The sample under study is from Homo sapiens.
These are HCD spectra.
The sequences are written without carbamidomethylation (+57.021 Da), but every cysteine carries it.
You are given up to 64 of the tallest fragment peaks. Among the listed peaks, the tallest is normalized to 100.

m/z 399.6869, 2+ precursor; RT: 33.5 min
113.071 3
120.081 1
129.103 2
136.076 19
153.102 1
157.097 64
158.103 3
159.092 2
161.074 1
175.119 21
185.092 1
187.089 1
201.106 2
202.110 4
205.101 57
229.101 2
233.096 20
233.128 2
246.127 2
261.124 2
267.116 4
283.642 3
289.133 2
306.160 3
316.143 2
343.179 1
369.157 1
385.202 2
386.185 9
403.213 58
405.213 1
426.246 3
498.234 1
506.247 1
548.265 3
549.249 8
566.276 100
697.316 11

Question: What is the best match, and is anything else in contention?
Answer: TMYPMR
Match probability: 99%

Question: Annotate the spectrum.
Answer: 175.119 y1, 306.160 y2, 403.213 y3, 566.276 y4, 283.642 y4++, 697.316 y5, 233.096 b2, 289.133 y2-NH3, 385.202 y3-H2O, 386.185 y3-NH3, 548.265 y4-H2O, 549.249 y4-NH3, 205.101 a2, 201.106 internal PM-CO, 229.101 internal PM, 233.128 internal YP-CO, 261.124 internal YP, 136.076 immonium Y

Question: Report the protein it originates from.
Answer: Eukaryotic translation initiation factor 3 subunit L (EIF3L, Q9Y262), residues 376 to 381.